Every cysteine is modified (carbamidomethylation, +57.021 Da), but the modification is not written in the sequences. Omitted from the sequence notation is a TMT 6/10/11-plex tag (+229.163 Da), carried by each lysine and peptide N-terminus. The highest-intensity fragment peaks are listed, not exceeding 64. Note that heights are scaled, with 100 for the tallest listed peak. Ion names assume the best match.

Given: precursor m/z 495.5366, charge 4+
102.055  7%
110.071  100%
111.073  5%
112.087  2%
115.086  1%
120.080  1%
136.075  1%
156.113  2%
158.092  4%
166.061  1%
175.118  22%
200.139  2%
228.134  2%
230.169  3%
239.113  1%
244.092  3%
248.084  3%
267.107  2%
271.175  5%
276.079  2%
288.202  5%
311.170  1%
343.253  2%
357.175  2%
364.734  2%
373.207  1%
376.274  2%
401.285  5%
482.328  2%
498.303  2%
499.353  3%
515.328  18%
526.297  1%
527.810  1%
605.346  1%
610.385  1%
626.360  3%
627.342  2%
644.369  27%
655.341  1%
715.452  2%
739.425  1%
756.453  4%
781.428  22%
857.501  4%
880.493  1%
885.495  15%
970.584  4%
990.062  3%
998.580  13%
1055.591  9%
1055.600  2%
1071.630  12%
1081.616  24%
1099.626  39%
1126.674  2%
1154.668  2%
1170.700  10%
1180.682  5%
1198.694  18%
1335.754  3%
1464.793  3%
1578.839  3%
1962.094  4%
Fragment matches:
| m/z | ion |
|---|---|
| 175.12 | y1 +R |
| 288.20 | y2 +L |
| 401.29 | y3 +I |
| 515.33 | y4 +N |
| 644.37 | y5 +E |
| 781.43 | y6 +H |
| 880.49 | y7 +V |
| 343.25 | b1 +I |
| 499.35 | b2 +R |
| 756.45 | b4 +QE |
| 885.50 | b5 +E |
| 998.58 | b6 +L |
| 1099.63 | b7 +T |
| 1198.69 | b8 +V |
| 1335.75 | b9 +H |
| 1464.79 | b10 +E |
| 1578.84 | b11 +N |
| 158.09 | y1-NH3 |
| 271.18 | y2-NH3 |
| 498.30 | y4-NH3 |
| 626.36 | y5-H2O |
| 627.34 | y5-NH3 |
| 482.33 | b2-NH3 |
| 610.39 | b3-NH3 |
| 739.43 | b4-NH3 |
| 1081.62 | b7-H2O |
| 1180.68 | b8-H2O |
| 857.50 | a5 |
| 970.58 | a6 |
| 1071.63 | a7 |
| 1170.70 | a8 |
| 990.06 | p++ |
| 200.14 | NI-CO internal |
| 228.13 | NI internal |
| 239.11 | HE-CO internal |
| 244.09 | EN internal |
| 267.11 | HE internal |
| 357.18 | ENI internal |
| 102.06 | imm. E |
| 110.07 | imm. H |
| 112.09 | imm. R-NH3 |
| 230.17 | intact tag |
| 111.07 | imm. H isotope |
Peptide call: IRQEELTVHENILR 0.99
Modified residues: only the fixed ones; Molecular formula: C83[13C]4H148N25[15N]O26; Precursor mass error: +0.5 ppm; Matched intensity: 90%; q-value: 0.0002; Taxon: Nematostella vectensis; Precursor neutral mass: 1978.117 Da; Stretches of unproven order: Q3-E4

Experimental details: Species sampled: Nematostella vectensis. Sample details: material: decellularized mesoglea (extracellular matrix). Digestion protease: trypsin. Which instrument? Q Exactive.